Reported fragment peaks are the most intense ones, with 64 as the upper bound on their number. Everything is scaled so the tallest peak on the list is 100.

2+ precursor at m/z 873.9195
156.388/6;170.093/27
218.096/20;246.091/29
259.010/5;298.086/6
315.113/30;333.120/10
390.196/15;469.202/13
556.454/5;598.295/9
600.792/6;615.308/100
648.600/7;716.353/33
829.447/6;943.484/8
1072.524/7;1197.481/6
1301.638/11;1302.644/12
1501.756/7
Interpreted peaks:
| m/z | ion |
|---|---|
| 390.20 | y3 +NEK |
| 615.31 | y5 +PQ |
| 716.35 | y6 +T |
| 829.45 | y7 +I |
| 943.48 | y8 +N |
| 1072.52 | y9 +E |
| 600.79 | y10(2+) +Q |
| 1301.64 | y11 +T |
| 1501.76 | y13 +SL |
| 246.09 | b2 +NM |
| 333.12 | b3 +S |
| 598.30 | y5-NH3 |
| 315.11 | b3-H2O |
| 218.10 | a2 |
| 469.20 | internal PQNE |
| 1302.64 | y11 M+1 |
Assignment: NMSLTQENITPQNEK
ID confidence: 99%
Modifications: none; Molecular formula: C71H119N21O28S; Precursor mass error: -0.6 ppm; Matched intensity: 84%; Bond coverage: 10 of 14; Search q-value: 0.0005

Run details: Conditions of this sample: organism: Plasmodium falciparum. For digestion, trypsin was used. Fragmentation type: HCD.